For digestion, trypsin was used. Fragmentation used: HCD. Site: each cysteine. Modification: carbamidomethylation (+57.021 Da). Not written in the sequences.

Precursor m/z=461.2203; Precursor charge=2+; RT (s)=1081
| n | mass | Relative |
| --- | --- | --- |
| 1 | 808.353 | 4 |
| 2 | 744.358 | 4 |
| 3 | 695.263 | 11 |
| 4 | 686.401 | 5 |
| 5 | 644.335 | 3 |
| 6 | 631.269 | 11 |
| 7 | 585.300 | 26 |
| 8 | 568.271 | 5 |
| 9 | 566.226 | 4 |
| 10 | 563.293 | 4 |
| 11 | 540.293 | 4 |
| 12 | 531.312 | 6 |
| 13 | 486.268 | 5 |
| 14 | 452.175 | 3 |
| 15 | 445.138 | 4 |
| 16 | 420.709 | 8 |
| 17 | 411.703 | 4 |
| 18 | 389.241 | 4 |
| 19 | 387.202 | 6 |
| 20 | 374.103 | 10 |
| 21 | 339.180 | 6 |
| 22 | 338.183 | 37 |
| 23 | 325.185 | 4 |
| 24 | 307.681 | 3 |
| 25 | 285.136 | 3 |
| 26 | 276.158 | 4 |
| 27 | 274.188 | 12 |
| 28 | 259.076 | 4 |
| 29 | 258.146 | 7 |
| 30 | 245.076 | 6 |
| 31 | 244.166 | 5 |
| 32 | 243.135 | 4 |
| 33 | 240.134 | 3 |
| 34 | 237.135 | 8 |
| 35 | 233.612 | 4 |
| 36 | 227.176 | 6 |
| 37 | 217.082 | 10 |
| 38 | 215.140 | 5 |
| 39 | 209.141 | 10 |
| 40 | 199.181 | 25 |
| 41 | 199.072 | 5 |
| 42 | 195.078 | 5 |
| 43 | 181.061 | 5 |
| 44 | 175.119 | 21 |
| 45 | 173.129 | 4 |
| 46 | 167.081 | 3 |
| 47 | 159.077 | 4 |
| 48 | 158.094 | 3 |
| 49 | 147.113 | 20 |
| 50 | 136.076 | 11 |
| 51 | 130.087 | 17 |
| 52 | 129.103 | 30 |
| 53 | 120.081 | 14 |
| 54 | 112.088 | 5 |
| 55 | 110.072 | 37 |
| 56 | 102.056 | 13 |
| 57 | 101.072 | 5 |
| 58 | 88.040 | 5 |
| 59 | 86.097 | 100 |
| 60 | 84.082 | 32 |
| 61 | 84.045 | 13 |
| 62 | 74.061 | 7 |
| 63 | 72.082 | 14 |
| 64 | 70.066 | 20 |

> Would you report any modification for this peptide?
Yes, the peptide is modified: oxidation on M5.

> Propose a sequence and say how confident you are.
ILEDM(ox)ER (fairly high)

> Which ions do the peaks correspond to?
175.12 y1 | 566.23 y4 | 695.26 y5 | 808.35 y6 | 227.18 b2 | 158.09 y1-NH3 | 387.20 y3-CH4SO | 631.27 y5-CH4SO | 744.36 y6-CH4SO | 199.18 a2 | 84.05 imm. E-H2O | 86.10 imm. L/I | 88.04 imm. D | 102.06 imm. E | 112.09 imm. R-NH3

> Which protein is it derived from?
UDP-N-acetylhexosamine pyrophosphorylase-like protein 1 (UAP1L1, Q3KQV9), residues 238 to 244.

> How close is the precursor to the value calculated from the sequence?
The calculated m/z is 461.2209, so the error is -1.4 ppm.